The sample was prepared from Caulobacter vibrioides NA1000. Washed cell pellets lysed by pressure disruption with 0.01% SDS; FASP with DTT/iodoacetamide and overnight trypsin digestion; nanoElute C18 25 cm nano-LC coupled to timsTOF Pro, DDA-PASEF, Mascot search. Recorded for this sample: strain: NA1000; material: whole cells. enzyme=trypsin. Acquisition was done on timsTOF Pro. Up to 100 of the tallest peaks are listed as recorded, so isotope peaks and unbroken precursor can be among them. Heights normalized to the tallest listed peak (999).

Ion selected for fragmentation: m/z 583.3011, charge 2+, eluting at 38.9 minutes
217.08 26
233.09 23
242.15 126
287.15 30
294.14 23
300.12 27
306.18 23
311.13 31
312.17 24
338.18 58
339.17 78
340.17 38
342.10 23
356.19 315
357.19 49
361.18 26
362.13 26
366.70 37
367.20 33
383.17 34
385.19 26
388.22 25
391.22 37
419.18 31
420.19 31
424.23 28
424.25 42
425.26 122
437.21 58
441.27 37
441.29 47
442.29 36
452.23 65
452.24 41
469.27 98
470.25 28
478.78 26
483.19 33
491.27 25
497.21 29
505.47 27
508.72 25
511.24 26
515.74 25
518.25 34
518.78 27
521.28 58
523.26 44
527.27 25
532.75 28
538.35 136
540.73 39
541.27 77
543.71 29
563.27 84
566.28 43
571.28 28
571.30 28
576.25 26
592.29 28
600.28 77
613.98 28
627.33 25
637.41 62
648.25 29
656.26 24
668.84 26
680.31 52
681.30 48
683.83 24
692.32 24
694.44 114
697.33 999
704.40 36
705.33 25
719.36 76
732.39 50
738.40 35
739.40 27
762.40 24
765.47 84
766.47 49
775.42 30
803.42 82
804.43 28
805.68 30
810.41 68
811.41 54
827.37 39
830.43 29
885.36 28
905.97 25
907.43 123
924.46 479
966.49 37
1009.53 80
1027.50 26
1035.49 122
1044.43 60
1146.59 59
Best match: LQNIPYFDR [secure, 99%]
Mods: none; Calculated monoisotopic mass: 1164.5928 Da; Share of listed intensity explained: 45%; Backbone bonds with an ion: 5 of 8; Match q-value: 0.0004; Protein's organism: Caulobacter vibrioides; Neutral mass: 1164.588 Da; Specificity: one end was not made by the enzyme; Order not shown by the fragments: L1-Q2, F7-R9
Peak annotations:
y5: 697.33
y7: 924.46
b3: 356.19
b2: 242.15
y7-NH3: 907.43
y8-NH3: 1035.49
b3-NH3: 339.17
y4: 600.28
y6: 810.41
y3: 437.21
b3-H2O: 338.18
y6 isotope: 811.41
y5-NH3: 680.31
b3-NH3 isotope: 340.17
y8-NH3^2: 518.25
y3-NH3: 420.19